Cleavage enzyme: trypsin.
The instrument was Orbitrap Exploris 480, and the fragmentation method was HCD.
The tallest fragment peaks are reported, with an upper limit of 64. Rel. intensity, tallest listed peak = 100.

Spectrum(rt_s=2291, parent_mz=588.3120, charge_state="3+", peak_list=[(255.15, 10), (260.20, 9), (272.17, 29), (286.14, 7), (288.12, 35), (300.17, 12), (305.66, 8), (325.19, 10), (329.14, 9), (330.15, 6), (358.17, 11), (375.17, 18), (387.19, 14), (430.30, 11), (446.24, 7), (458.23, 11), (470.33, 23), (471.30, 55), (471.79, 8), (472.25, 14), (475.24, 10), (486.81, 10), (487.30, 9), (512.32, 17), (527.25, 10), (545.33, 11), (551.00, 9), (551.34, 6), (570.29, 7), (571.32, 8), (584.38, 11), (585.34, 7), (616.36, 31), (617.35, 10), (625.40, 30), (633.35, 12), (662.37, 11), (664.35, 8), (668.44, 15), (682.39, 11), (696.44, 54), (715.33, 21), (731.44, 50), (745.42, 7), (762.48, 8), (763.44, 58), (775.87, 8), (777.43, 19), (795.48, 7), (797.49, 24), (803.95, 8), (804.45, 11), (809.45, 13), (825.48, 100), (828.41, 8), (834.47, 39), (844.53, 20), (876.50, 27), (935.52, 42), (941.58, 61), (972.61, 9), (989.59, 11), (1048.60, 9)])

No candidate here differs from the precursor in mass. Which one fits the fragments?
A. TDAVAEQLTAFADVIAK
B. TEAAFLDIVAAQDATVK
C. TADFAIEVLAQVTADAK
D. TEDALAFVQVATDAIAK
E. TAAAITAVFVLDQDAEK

TDAVAEQLTAFADVIAK, listed as A.

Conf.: 0.99
Identified fragments: {"763.44": "y7", "935.52": "y9", "834.47": "y8", "288.12": "b3", "616.36": "y6", "715.33": "b7", "387.19": "b4", "545.33": "y5", "430.30": "y4", "458.23": "b5", "1048.60": "y10", "828.41": "b8", "286.14": "int. DAV", "745.42": "y7-H2O"}